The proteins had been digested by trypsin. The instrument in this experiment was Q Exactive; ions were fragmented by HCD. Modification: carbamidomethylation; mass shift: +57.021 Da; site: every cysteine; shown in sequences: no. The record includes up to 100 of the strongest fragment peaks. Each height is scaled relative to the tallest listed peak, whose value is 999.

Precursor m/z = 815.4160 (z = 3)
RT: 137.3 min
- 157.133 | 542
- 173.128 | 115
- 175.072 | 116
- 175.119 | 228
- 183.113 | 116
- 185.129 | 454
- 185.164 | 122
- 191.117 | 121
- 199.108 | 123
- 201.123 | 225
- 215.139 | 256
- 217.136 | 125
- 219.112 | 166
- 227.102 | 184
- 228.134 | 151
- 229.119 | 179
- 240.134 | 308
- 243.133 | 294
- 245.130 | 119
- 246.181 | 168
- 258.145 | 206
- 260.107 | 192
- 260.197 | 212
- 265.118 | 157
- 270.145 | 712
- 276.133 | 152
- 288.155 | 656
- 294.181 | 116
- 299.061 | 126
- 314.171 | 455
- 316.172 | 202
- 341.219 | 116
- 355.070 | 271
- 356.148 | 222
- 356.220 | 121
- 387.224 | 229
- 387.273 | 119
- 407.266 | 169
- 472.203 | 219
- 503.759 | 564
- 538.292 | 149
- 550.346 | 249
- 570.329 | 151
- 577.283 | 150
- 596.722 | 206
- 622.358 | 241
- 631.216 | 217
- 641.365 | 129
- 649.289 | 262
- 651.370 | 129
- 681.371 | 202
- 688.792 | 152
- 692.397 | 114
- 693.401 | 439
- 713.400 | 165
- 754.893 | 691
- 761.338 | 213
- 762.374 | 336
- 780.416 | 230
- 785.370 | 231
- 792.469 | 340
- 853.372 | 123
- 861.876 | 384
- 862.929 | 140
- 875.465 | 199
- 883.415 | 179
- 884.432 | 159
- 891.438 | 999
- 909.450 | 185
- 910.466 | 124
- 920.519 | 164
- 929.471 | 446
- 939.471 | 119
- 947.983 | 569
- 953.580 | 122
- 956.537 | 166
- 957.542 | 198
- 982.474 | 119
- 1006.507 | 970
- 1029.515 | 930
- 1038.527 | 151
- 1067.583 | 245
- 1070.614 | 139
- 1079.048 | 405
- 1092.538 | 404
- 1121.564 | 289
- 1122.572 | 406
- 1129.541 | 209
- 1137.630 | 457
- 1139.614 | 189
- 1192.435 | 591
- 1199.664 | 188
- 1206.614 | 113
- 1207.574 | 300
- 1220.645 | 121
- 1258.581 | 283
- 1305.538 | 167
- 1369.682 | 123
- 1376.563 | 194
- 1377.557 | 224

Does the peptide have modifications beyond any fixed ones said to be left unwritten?
Modifications to report: none.

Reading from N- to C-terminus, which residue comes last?
Lysine, symbol K.

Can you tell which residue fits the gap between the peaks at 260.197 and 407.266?
The difference is 147.069, which corresponds to phenylalanine (F), residue mass 147.068.

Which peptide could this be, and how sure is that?
SSIVYLGTDPDREGEAIAYFLK, probability 99%

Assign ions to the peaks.
891.438: y16++; 1029.515: y18++; 270.145: b3-H2O+; 754.893: y13++; 288.155: b3+; 947.983: y17++; 1079.048: y19++; 387.224: b4+; 260.197: y2+; 407.266: y3+; 570.329: y4+; 862.929: y15++; 641.365: y5+; 939.471: y17-NH3++; 175.072: b2+
Probably mixed in: AIEVGAEDVQPGEEVHIIYTVPEELYEVK/4 at m/z 814.66, with 185.129: b2+; 246.181: y2+; 314.171: b3+; 538.292: y4+; 651.370: y5+; 780.416: y6+; 785.370: b8+; 884.432: b9+; 1006.507: y8+; 1369.682: y11+